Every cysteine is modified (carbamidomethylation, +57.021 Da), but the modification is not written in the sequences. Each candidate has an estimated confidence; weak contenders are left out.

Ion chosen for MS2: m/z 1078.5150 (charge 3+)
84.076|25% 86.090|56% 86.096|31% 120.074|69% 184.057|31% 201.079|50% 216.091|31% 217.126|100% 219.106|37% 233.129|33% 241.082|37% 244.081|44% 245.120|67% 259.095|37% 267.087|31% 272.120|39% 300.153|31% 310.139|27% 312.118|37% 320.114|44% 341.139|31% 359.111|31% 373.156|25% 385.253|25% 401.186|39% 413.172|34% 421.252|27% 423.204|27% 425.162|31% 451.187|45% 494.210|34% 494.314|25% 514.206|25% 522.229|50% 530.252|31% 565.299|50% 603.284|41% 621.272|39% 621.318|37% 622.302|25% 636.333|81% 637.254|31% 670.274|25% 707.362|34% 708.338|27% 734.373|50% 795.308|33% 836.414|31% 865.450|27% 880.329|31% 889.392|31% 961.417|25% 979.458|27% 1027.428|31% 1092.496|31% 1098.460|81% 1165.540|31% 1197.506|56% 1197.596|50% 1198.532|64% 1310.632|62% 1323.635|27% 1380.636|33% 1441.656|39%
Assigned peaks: y4 565.299, y5 +A 636.333, y6 +A 707.362, y7 +E 836.414, y10 +AEE 1165.540, y13 +GGT 1380.636, b9 1027.428, b9(2+) 514.206, b10 +A 1098.460, b11 +V 1197.506, b13 +IM 1441.656, int(PDTHA) 522.229, imm L/I 86.096
Ranking:
- AFNEDPDTHAVIMIGEIGGTAEEEAAEW[Trp->Kynurenin]VK	less likely
Neutral mass: 3232.523 Da

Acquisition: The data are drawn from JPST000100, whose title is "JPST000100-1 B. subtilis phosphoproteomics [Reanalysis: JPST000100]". The sample under study is from Bacillus subtilis. The sample: extract: phosphopeptide enrichment. Digestion was done with trypsin. What were the spectra measured on? TripleTOF 5600.